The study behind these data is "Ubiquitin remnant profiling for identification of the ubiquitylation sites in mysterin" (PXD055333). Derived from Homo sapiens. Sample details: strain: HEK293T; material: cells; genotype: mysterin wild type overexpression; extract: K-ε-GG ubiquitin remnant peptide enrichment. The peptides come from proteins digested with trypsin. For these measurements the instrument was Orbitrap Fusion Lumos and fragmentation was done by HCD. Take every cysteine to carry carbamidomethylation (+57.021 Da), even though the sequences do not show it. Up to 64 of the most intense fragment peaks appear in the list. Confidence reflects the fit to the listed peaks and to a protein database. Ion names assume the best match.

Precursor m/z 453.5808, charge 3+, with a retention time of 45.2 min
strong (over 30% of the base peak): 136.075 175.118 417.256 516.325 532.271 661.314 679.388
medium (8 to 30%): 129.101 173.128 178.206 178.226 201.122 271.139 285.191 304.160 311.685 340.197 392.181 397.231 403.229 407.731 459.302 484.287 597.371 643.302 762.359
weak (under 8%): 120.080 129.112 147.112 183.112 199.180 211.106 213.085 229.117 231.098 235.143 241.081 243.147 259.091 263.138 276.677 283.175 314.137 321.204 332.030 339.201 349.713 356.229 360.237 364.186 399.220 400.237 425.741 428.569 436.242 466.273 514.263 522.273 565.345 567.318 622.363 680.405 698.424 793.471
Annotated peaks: 175.12 is y1 +R, 304.16 is y2 +E, 403.23 is y3 +V, 532.27 is y4 +E, 661.31 is y5 +E, 762.36 is y6 +T, 356.23 is b2 +IK[GG], 484.29 is b3 +Q, 597.37 is b4 +I, 698.42 is b5 +T, 349.71 is b5^2, 514.26 is y4-H2O, 643.30 is y5-H2O, 339.20 is b2-NH3, 466.27 is b3-H2O, 680.41 is b5-H2O, 129.11 is immonium R
Plausible peptides:
  IK[GG]QITEEVER - 0.99
Mods: a diglycine remnant of ubiquitin on K2
Formula: C57H99N17O21
Intensity explained: 31%
Organism: Homo sapiens
Neutral mass: 1357.721 Da
Order not shown by the fragments: I1-K2